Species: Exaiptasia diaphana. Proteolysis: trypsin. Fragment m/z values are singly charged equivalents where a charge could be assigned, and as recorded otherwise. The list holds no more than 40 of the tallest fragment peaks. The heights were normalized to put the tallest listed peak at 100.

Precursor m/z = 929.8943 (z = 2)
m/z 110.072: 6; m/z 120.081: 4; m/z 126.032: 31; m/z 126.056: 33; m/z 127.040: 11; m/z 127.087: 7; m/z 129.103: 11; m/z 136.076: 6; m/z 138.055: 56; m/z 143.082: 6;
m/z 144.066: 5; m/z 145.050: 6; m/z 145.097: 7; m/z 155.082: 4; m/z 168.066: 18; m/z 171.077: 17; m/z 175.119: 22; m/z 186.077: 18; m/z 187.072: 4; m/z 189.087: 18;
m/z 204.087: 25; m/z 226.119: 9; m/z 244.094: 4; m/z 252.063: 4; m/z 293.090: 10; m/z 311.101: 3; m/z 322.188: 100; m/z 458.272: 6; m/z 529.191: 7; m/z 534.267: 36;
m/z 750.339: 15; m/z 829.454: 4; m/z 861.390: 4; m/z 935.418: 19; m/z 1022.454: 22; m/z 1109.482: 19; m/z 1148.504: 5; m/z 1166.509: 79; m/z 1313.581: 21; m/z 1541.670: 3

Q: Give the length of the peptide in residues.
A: 17 residues long.

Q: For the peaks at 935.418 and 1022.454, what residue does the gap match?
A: The spacing of 87.036 matches serine (S), whose residue mass is 87.032.

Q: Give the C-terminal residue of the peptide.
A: Arginine (R).

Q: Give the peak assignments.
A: 175.119 = y(1) +R; 322.188 = y(2) +F; 534.267 = y(4) +PD; 750.339 = y(6) +SE; 935.418 = y(8) +GQ; 1022.454 = y(9) +S; 1166.509 = y(11) +GS; 1313.581 = y(12) +F; 1541.670 = y(14) +NN; 189.087 = b(2) +TS; 1148.504 = y(11)-H2O; 171.077 = b(2)-H2O; 529.191 = b(5)-NH3; 244.094 = EN internal; 120.081 = immonium F

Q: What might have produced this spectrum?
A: TSENNFGSSGQSEPDFR
Confidence in the match: 0.99
Other possibilities: none found

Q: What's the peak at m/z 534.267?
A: The annotation at m/z 534.267 is y(4), which stands for the last 4 residues (PDFR), charge 1+.